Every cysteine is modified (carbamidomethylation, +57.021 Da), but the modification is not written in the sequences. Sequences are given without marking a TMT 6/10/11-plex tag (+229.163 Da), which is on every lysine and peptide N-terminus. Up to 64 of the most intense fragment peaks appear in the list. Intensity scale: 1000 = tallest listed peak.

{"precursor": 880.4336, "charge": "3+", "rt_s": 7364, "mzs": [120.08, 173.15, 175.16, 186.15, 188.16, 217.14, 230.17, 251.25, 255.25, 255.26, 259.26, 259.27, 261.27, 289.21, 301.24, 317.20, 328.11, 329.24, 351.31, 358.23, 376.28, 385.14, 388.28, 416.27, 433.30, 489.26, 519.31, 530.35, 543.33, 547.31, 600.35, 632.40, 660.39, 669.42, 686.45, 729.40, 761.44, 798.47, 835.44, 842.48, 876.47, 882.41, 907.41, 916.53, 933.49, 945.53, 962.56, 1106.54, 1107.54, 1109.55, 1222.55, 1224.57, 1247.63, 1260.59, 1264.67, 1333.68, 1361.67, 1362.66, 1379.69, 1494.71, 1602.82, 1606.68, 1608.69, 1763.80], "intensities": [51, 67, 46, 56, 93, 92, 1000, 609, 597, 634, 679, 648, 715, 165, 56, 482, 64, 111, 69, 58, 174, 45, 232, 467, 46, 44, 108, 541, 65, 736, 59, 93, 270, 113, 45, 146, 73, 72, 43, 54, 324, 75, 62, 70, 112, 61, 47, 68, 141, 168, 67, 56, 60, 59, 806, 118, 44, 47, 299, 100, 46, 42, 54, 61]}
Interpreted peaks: 120.08 is imm. F; 230.17 is cleaved tag; 289.21 is a1; 317.20 is b1; 328.11 is internal PDD; 376.28 is y1; 385.14 is internal DGPD; 388.28 is a2; 416.27 is b2; 433.30 is y2; 519.31 is a3; 530.35 is y3; 547.31 is b3; 632.40 is a4; 660.39 is b4; 669.42 is y4-NH3; 686.45 is y4; 761.44 is b5; 798.47 is y5-NH3; 876.47 is b6; 882.41 is y14++; 933.49 is b7; 945.53 is y6-NH3; 962.56 is y6; 1247.63 is y9-NH3; 1260.59 is b10; 1264.67 is y9; 1362.66 is y10-NH3; 1379.69 is y10; 1494.71 is y11
Ranked matches:
1. SVMITDGPDDN(deam)GNMFERPGK: 0.99
Calculated monoisotopic mass: 2638.2773 Da
Precursor mass error: +0.6 ppm
Cleavages seen: 15 of 19
Taxon: Mytilus galloprovincialis

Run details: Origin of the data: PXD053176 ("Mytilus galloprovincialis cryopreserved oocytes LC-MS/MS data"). The specimen is from Mytilus galloprovincialis. Protein extraction, acetone precipitation, TCEP reduction, iodoacetamide alkylation, trypsin digestion, TMT10plex labelling, multiplexing and pre-fractionation into 8 fractions; LC-ESI-MS/MS on an LTQ Orbitrap Elite. Sample details: material: oocytes; multiplexed conditions: seawater control, DMSO 1.5 M, ethylene glycol 1.5 M, each cryoprotectant with flash freezing or monitored slow freezing; fraction: 3. Peptides were produced with trypsin as the protease. The measurements were made on LTQ Orbitrap Elite.